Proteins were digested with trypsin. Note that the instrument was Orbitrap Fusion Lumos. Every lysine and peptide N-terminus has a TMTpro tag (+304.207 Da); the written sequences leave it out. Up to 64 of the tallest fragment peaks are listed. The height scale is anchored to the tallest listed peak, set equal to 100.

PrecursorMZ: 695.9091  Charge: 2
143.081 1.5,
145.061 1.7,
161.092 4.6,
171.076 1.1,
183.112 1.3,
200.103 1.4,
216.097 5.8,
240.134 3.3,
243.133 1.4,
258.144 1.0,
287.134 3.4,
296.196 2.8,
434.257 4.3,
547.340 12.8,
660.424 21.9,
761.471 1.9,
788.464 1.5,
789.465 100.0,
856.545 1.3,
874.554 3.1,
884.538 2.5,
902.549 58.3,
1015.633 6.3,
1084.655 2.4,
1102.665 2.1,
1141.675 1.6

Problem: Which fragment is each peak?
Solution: 161.092 is y2, 434.257 is b1, 547.340 is b2, 660.424 is b3, 789.465 is b4, 902.549 is b5, 1015.633 is b6, 1102.665 is b7, 143.081 is y2-H2O, 884.538 is b5-H2O, 1084.655 is b7-H2O, 1141.675 is b8-H2O, 761.471 is a4, 874.554 is a5, 145.061 is int SG, 200.103 is int GAA, 216.097 is int SGA, 240.134 is int ISG-H2O, 243.133 is int IE, 258.144 is int ISG, 287.134 is int SGAA

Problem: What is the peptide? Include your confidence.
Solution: ELIEIISGAAA
Match probability: 99%

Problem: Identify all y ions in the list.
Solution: y2.